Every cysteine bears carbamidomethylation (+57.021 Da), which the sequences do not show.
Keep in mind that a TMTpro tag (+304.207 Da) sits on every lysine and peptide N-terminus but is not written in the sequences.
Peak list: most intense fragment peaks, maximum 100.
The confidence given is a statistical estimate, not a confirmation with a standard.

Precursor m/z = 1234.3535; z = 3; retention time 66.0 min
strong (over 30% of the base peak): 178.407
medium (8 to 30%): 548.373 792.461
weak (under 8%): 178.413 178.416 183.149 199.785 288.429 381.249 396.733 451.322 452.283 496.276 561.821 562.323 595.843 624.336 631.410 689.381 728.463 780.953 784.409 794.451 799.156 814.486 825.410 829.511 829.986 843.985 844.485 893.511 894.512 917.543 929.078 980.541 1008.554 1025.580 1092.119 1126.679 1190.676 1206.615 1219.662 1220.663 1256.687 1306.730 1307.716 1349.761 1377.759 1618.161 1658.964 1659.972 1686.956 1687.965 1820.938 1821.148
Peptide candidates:
- RPQQPNPPSAPLVPGLLDQSNPLSTPM[+15.9949]PK: 90%
Modified residues: oxidation on M27
Elemental formula: C152[13C]14H272N40[15N]4O48S
Precursor error: +3.2 ppm
Bond coverage: 13 of 28
Source protein: General transcription factor 3C polypeptide 2 (GTF3C2, Q8WUA4)
Residues: 113-141
Species: Homo sapiens
Order not shown by the fragments: R1-Q4, P5-N6, P8-S9, P11-L12, P14-N21, P22-L23, P26-M27
Fragment annotation:
y2: 548.37
y4: 792.46
y4-64: 728.46
b12^2: 794.45
b6: 1025.58
b13^2 iso1: 844.49
b13 iso1: 1687.97
a13 iso1: 1659.97
b13^2: 843.99
b10^2: 689.38
y8: 1190.68
b10: 1377.76
b13: 1686.96
a13: 1658.96
y8-64: 1126.68
PGLLD internal: 496.28
y8^2: 595.84
y6: 980.54
y5-64: 829.51
y4^2: 396.73
b5-17: 894.51
y5: 893.51
b4: 814.49
PGLLDQ internal: 624.34
b7^2 iso1: 562.32
b7^2: 561.82
y1: 451.32
b6-17: 1008.55
a10: 1349.76
y3-64: 631.41
APLV internal: 381.25
b9: 1306.73

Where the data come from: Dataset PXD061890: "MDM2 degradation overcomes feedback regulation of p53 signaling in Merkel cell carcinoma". The sample material stems from Homo sapiens. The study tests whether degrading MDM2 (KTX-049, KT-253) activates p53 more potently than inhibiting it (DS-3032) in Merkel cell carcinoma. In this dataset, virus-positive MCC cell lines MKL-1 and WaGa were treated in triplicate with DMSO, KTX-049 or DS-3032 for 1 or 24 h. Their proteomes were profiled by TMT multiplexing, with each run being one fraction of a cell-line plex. Peptides were produced with trypsin as the protease. Run on Orbitrap Fusion Lumos, fragmented with HCD.